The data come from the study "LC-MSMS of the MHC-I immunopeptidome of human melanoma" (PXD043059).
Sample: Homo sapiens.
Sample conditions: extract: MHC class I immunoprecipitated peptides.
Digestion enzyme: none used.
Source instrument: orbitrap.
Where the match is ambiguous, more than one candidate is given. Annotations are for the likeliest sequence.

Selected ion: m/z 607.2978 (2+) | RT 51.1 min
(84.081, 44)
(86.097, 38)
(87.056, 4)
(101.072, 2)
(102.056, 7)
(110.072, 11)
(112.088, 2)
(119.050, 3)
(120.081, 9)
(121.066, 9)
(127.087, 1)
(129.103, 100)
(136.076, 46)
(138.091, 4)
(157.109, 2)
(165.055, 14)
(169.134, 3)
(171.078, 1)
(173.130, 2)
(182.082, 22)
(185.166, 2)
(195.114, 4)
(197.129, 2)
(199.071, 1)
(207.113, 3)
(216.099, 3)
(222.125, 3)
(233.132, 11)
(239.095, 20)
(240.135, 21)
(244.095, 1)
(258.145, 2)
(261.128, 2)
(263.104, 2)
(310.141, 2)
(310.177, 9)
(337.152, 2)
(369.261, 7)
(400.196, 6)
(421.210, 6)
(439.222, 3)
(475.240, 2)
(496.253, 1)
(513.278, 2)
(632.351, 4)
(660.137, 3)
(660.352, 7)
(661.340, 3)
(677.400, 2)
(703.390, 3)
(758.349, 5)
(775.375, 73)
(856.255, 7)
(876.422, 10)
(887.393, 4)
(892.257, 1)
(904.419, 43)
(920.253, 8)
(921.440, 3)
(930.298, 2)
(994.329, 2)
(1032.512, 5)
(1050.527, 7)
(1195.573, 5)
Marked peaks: 182.08 -> y1; 310.18 -> y2; 439.22 -> y3; 244.10 -> b2; 400.20 -> b3; 513.28 -> b4; 660.35 -> b5; 775.38 -> b6; 904.42 -> b7; 1032.51 -> b8; 421.21 -> y3-H2O; 496.25 -> b4-NH3; 758.35 -> b6-NH3; 887.39 -> b7-NH3; 87.06 -> a1; 216.10 -> a2; 632.35 -> a5; 876.42 -> a7; 240.14 -> internal EK-H2O; 258.15 -> internal EK; 263.10 -> internal FD; 84.08 -> K-NH3 immonium; 86.10 -> L/I immonium; 102.06 -> E immonium; 112.09 -> R-NH3 immonium; 120.08 -> F immonium; 136.08 -> Y immonium
Putative IDs: {"NERLFDEKY": "very high"}
Calculated mass: 1212.5775 Da
Precursor error: +2.9 ppm
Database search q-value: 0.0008
Source protein: Mitochondrial import inner membrane translocase subunit Tim29 (TIMM29, Q9BSF4)
Position in protein: 209-217
Residues whose order the peaks leave open: N1-E2